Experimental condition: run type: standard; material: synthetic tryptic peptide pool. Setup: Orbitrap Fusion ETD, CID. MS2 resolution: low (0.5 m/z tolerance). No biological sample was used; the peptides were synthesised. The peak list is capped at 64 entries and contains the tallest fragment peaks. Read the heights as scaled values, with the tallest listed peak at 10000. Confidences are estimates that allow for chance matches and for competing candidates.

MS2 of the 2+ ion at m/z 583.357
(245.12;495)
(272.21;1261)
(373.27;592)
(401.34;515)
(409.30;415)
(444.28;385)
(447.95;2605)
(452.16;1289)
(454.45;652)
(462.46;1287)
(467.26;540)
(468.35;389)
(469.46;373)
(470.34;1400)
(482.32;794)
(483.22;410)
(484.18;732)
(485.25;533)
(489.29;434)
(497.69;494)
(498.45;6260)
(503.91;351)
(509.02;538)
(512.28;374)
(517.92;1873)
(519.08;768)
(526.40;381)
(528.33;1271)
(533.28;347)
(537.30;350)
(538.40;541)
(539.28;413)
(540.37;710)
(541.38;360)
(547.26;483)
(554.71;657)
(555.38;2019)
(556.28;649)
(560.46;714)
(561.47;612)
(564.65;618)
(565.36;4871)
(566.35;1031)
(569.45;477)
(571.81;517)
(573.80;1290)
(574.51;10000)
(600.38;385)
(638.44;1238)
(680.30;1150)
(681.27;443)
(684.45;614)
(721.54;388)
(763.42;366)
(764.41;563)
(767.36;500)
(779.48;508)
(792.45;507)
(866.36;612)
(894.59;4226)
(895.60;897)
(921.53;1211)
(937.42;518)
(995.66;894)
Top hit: AVTPLRPGELL (99%)
Share of listed intensity explained: 49%
Cleavages seen: 7 of 10
Observed mass: 1164.699 Da
Specificity: one end was not made by the enzyme
Identified fragments:
- y5, 528.33
- y6, 684.45
- y8, 894.59
- y8 2+, 447.95
- y9, 995.66
- y9 2+, 498.45
- b3, 272.21
- b5, 482.32
- b6, 638.44
- b8, 792.45
- b9, 921.53
- b10 2+, 517.92
- y7-H2O, 779.48
- parent-H2O 2+, 574.51
- y8 isotope, 895.60